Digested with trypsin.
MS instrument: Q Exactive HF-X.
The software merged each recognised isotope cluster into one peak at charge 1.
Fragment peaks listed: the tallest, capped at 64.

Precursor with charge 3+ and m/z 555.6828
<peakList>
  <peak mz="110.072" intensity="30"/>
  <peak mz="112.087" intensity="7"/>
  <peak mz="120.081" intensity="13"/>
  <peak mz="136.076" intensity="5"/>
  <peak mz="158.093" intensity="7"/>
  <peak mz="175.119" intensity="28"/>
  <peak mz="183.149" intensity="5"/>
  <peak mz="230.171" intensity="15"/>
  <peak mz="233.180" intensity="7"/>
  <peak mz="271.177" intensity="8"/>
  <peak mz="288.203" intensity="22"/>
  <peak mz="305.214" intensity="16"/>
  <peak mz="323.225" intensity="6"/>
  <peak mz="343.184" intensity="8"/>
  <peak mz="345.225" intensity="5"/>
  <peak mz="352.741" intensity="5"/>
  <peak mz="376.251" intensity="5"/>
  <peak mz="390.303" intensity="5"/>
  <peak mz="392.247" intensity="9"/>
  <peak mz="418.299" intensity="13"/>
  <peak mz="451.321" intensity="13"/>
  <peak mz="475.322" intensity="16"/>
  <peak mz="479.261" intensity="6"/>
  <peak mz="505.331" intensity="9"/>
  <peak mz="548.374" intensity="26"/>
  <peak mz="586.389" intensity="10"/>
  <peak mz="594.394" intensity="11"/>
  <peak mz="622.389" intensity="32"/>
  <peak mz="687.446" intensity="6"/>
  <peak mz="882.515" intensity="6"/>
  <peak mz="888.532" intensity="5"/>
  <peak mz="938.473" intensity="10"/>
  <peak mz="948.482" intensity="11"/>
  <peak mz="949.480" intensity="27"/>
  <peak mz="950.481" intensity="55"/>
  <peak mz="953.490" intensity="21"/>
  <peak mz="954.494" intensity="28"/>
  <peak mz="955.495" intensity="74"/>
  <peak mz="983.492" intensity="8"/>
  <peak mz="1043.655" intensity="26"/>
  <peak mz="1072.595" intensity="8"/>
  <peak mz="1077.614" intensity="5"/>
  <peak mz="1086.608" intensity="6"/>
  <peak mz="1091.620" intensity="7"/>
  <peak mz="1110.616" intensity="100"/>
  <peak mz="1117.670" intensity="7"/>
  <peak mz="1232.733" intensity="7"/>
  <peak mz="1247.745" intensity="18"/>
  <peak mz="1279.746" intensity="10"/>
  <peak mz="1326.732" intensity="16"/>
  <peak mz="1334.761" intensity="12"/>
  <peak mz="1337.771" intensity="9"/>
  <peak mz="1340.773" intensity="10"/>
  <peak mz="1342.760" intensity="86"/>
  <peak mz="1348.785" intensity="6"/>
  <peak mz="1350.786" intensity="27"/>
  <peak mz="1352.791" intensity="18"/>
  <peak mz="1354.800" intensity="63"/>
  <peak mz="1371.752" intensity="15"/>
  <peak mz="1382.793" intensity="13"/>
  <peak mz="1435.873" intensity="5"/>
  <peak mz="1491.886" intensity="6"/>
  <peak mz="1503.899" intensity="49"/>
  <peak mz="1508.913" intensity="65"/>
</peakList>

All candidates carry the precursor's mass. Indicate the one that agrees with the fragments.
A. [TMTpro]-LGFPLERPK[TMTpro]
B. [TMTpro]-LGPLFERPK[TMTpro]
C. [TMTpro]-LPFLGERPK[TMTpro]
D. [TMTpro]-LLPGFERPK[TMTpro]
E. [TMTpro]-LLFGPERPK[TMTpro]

A ([TMTpro]-LGFPLERPK[TMTpro]).

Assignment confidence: 99%
Peak assignments:
112.087  imm. R-17
120.081  imm. F
305.214  tag ion
352.741  y3(2+)
390.303  a1
418.299  b1
451.321  y1
475.322  b2
548.374  y2
594.394  a3
622.389  b3
687.446  y3-17
1043.655  y6
1117.670  b7
1247.745  y8